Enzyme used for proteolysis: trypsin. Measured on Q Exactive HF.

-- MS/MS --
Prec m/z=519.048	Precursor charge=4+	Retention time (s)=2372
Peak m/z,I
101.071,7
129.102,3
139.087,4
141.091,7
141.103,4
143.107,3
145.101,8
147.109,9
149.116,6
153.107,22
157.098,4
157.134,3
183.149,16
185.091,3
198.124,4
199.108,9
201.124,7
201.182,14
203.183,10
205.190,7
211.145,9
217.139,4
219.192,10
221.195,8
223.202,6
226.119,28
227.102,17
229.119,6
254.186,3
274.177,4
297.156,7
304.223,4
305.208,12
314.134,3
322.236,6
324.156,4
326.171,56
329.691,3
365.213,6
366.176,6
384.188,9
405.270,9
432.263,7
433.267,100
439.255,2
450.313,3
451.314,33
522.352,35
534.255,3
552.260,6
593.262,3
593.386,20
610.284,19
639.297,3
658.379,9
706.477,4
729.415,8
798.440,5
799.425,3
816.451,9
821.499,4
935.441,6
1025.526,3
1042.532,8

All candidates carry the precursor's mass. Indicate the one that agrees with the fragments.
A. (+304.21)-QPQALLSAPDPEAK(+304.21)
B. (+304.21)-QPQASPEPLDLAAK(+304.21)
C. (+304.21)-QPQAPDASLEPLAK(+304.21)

B.

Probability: 99%
What each peak is:
imm Q 101.071
int. PQA 297.156
tag ion 305.208
int. SPE 314.134
int. PEP 324.156
int. PLD 326.171
int. PQAS 384.188
a1 405.270
b1 433.267
int. PLDL 439.255
y1 451.314
y2 522.352
int. PEPLD 552.260
y3 593.386
b3 658.379
y4 706.477
b4 729.415
b5-H2O 798.440
b5-NH3 799.425
b5 816.451
y5 821.499
b7-NH3 1025.526
b7 1042.532